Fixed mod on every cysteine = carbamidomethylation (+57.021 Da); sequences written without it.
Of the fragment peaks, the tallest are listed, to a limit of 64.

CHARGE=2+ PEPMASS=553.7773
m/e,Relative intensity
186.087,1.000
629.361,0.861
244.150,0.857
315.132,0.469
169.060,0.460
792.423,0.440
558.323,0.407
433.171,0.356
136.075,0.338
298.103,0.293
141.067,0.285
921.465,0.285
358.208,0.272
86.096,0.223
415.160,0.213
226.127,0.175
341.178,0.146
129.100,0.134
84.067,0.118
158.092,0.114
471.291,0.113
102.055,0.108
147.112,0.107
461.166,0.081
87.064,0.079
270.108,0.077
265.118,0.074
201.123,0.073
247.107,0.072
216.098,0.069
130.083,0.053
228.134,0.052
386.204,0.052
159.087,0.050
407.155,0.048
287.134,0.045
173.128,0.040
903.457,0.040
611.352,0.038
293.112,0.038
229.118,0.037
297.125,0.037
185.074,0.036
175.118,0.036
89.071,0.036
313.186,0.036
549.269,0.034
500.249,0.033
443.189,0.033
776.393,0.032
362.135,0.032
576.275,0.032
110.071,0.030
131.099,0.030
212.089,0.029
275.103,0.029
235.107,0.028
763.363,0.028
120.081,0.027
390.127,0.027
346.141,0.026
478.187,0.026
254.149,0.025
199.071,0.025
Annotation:
  147.112 y1
  358.208 y3
  471.291 y4
  558.323 y5
  629.361 y6
  792.423 y7
  921.465 y8
  186.087 b2
  315.132 b3
  478.187 b4
  341.178 y3-NH3
  611.352 y6-H2O
  903.457 y8-H2O
  169.060 b2-NH3
  298.103 b3-NH3
  461.166 b4-NH3
  158.092 a2
  287.134 a3
  173.128 internal SL-CO
  201.123 internal SL
  228.134 internal LN
  235.107 internal YA
  265.118 internal EY-CO
  275.103 internal EY-H2O
  293.112 internal EY
  386.204 internal ASLN
  407.155 internal NEY
  86.096 L/I immonium
  102.055 E immonium
  136.075 Y immonium
Interpretation: ANEYASLNPK, high
Modifications: none
Calculated mass: 1105.5404 Da
Explained intensity: 66%
Residues the ladder does not order: A1-N2, N8-P9

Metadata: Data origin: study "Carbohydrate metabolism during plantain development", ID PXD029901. The specimen is from Musa AAB Group. Sample details: material: fruit pulp; extract: phenol extraction, ammonium acetate precipitation, tryptic digest. Protease for the digest: trypsin. Spectra were acquired on Q Exactive.